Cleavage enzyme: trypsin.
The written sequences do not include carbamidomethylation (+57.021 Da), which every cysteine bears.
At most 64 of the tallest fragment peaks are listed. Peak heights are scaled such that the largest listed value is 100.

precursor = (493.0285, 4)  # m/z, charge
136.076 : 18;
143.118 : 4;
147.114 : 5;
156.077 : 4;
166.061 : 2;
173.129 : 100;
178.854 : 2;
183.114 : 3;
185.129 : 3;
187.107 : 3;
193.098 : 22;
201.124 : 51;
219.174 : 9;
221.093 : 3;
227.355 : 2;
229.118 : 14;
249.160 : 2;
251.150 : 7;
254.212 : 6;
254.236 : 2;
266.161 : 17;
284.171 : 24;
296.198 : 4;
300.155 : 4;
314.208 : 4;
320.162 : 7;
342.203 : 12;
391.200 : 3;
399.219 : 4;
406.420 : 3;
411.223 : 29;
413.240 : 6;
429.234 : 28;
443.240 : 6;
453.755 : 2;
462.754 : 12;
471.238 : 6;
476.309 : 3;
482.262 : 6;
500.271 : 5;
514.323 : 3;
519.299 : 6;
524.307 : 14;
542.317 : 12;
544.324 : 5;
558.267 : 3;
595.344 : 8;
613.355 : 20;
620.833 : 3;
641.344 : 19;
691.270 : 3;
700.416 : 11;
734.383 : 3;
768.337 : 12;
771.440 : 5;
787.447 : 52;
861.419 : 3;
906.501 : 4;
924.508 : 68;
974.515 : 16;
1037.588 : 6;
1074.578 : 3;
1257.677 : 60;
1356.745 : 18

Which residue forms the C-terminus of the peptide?
Lysine (K)

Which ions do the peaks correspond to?
m/z 136.076: immonium Y
m/z 147.114: y1
m/z 173.129: a2
m/z 183.114: b2-H2O
m/z 185.129: int LA
m/z 193.098: int GY-CO
m/z 201.124: b2
m/z 221.093: int GY
m/z 229.118: int LD
m/z 251.150: int IH
m/z 266.161: y2-H2O
m/z 284.171: y2
m/z 296.198: b3-H2O
m/z 300.155: int DLA
m/z 314.208: b3
m/z 320.162: int VGY
m/z 342.203: int LLD
m/z 391.200: int AVGY
m/z 411.223: b4-H2O
m/z 413.240: int LDLA
m/z 429.234: b4
m/z 453.755: y8-H2O++
m/z 462.754: y8++
m/z 471.238: int GYIH
m/z 514.323: a5
m/z 519.299: y9++
m/z 524.307: b5-H2O
m/z 542.317: b5
m/z 544.324: y4
m/z 595.344: b6-H2O
m/z 613.355: b6
m/z 620.833: y11-NH3++
m/z 700.416: y6
m/z 787.447: y7
m/z 906.501: y8-H2O
m/z 924.508: y8
m/z 1037.588: y9
m/z 1257.677: y11
m/z 1356.745: y12

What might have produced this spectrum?
SLLDLAVGYIHSGVFLHK (0.99)

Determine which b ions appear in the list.
b2, b3, b4, b5 and b6.

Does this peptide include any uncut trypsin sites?
Missed cleavages: none.

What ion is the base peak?
The peak at m/z 173.129 is the ion a2, which here means the first 2 residues (SL), charge 1+, minus CO.